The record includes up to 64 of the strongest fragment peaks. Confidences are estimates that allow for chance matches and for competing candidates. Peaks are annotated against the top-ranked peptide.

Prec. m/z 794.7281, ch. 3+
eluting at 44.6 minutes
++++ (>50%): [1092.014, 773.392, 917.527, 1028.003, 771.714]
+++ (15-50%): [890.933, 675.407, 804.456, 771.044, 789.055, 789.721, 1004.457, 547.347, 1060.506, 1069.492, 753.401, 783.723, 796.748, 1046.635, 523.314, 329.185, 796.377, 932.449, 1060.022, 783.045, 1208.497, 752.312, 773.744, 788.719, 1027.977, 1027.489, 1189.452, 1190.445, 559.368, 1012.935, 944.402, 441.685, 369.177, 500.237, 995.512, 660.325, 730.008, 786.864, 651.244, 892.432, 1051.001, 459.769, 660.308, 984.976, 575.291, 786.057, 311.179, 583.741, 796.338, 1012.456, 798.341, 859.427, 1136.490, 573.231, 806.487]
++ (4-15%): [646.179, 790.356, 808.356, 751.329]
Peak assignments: 547.347 -> y5 | 675.407 -> y6 | 804.456 -> y7 | 917.527 -> y8 | 523.314 -> y9 2+ | 890.933 -> y15 2+ | 1027.489 -> y17 2+ | 1092.014 -> y18 2+ | 771.044 -> y19 3+ | 329.185 -> b3 | 1208.497 -> b10 | 1012.456 -> b17 2+ | 1060.022 -> y18-CH4SO 2+ | 773.392 -> prec-CH4SO 3+ | 788.719 -> prec-H2O 3+ | 789.055 -> prec-NH3 3+
Leading candidate: AKESWEM(+15.99)NSEEKLEQSTIVK, 99%
PTMs: oxidation on M7 | Theoretical neutral mass: 2381.1421 Da | Bond coverage: 11 of 19 | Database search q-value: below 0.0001 | Protein match: Peptidyl-prolyl cis-trans isomerase FKBP4 (FKBP4, Q02790) | Position in protein: 255-274 | Protein's organism: Homo sapiens | Order taken from the database: S4-W5, E6-E10, S16-T17, I18-K20

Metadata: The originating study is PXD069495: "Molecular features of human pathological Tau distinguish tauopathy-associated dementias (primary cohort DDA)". The material is from Homo sapiens. Digestion: trypsin. The instrument was timsTOF Pro.